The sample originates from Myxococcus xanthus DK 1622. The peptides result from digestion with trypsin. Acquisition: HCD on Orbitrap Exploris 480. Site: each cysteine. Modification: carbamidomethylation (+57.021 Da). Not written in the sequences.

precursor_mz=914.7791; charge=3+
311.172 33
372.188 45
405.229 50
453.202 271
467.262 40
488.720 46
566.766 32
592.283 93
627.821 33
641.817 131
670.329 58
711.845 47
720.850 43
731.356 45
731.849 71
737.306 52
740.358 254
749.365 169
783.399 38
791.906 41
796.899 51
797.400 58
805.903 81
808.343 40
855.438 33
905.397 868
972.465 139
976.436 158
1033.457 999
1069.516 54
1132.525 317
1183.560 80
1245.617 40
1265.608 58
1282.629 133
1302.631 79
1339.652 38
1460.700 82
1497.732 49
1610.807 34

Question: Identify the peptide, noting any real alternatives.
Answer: NVGTLDKEDPNVGTGLVGAPACGDVMR
Estimated probability: 0.99

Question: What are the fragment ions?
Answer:
m/z 311.172: PNV internal
m/z 372.188: b4
m/z 405.229: y3
m/z 453.202: y8 2+
m/z 467.262: b5-H2O
m/z 488.720: y9 2+
m/z 566.766: y11 2+
m/z 592.283: b11 2+
m/z 641.817: b12 2+
m/z 670.329: b13 2+
m/z 711.845: b14-H2O 2+
m/z 720.850: b14 2+
m/z 737.306: y6
m/z 740.358: b15-H2O 2+
m/z 749.365: b15 2+
m/z 796.899: b16-H2O 2+
m/z 797.400: b16-H2O 2+ 13C
m/z 805.903: b16 2+
m/z 808.343: y7
m/z 855.438: b17 2+
m/z 905.397: y8
m/z 972.465: b9
m/z 976.436: y9
m/z 1033.457: y10
m/z 1069.516: b10
m/z 1132.525: y11
m/z 1183.560: b11
m/z 1245.617: y12
m/z 1265.608: b12-NH3
m/z 1282.629: b12
m/z 1302.631: y13
m/z 1339.652: b13
m/z 1460.700: y15
m/z 1497.732: b15
m/z 1610.807: b16

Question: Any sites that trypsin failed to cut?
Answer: missed=1; after K7.

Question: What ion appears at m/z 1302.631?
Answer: m/z 1302.631 is identified as y13, representing the last 13 residues (GLVGAPACGDVMR), charge 1+.

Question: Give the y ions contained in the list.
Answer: y3, y6, y7, y8, y9, y10, y11, y12, y13 and y15.